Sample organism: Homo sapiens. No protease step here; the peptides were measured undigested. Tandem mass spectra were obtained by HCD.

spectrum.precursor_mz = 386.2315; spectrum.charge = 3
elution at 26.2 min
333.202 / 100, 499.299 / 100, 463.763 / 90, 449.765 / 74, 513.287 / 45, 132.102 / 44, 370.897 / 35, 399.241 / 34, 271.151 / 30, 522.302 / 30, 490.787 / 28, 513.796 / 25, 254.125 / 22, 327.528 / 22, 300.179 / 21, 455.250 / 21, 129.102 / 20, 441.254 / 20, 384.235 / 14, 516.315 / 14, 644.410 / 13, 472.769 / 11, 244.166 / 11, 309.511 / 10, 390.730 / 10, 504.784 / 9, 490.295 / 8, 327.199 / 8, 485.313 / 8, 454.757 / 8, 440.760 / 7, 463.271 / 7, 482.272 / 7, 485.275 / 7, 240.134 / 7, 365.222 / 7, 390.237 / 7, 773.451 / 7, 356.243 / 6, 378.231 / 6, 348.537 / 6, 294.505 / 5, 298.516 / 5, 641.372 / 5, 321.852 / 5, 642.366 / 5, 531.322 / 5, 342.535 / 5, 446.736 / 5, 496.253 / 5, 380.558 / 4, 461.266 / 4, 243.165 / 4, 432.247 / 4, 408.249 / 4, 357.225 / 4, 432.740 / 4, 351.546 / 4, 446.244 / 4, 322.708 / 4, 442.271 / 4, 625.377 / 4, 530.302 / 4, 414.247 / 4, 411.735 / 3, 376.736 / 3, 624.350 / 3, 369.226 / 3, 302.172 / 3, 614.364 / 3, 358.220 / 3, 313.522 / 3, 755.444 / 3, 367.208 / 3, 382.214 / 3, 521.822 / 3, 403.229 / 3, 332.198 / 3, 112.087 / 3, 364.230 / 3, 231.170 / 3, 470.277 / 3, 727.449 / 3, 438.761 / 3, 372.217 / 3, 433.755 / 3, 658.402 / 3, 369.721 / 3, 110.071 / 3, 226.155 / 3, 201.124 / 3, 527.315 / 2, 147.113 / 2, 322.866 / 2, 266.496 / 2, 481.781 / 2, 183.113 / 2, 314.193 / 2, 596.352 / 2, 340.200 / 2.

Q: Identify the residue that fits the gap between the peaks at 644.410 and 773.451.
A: Spacing 129.041 -> glutamate (E), residue mass 129.043.

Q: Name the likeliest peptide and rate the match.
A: NRIEKREVL, probability 99%

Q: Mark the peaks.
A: b7++ (463.76); y1 (132.10); b6++ (399.24); b2 (271.15); b2-NH3 (254.13); b7-NH3++ (455.25); b3 (384.24); y4 (516.32); y5 (644.41); b6-NH3++ (390.73); b8-NH3++ (504.78); b7-H2O++ (454.76); b6-H2O++ (390.24); y6 (773.45); a3 (356.24); b5 (641.37); b4-NH3 (496.25); parent-NH3+++ (380.56); y5++ (322.71); int. EKR (414.25); b5-NH3 (624.35); y6-H2O (755.44); b3-NH3 (367.21); y8++ (521.82); imm. R-NH3 (112.09); y2 (231.17); y5-NH3++ (314.19)

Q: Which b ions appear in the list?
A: b2, b3, b5, b6 and b7.

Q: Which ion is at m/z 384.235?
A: The ion observed at m/z 384.235 is b3. It represents the first 3 residues (NRI), charge 1+.